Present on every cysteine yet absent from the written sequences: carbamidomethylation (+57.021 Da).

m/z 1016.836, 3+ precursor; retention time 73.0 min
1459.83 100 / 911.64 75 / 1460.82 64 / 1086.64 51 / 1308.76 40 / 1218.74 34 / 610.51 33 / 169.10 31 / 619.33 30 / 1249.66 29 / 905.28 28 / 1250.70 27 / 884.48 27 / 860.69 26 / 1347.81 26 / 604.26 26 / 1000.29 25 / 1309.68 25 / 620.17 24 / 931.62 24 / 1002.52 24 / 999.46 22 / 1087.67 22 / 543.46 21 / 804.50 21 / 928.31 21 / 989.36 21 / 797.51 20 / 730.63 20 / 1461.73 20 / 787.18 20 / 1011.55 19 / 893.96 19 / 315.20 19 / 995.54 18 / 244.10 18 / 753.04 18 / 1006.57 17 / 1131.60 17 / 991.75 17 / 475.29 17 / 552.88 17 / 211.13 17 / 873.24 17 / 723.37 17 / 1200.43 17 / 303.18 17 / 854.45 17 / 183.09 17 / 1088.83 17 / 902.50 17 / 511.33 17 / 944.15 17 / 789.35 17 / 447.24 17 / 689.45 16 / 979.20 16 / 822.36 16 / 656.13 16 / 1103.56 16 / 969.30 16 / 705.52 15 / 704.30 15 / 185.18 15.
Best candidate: NTIHAVSVQATDAPALPIYSDSSYTEAAR 90%
Mods: none
Monoisotopic mass: 3047.4836 Da
Matched intensity: 39%
Protein's organism: Toxoplasma gondii
Peaks accounted for: y13+ at 1459.83, y13+ isotope at 1460.82, y10+ at 1086.64, b13+ at 1308.76, b12++ or b6-NH3+ at 619.33, y11+ at 1249.66, y11+ isotope at 1250.70, y8+ at 884.48, b13+ isotope at 1309.68, y9+ at 999.46, y10+ isotope at 1087.67, b8-H2O+ at 804.50, y7+ at 797.51, y13++ or b15-NH3++ at 730.63, y14++ or b16-NH3++ at 787.18, b7+ at 723.37, b10++ at 511.33, y28+++ at 979.20, y15++ or b8+ at 822.36, b7-H2O+ at 705.52

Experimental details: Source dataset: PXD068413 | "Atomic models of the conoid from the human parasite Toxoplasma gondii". organism=Toxoplasma gondii. The sample was digested using trypsin. Spectrometer: Orbitrap Eclipse. Low-resolution MS/MS; allow 0.5 m/z on fragment masses.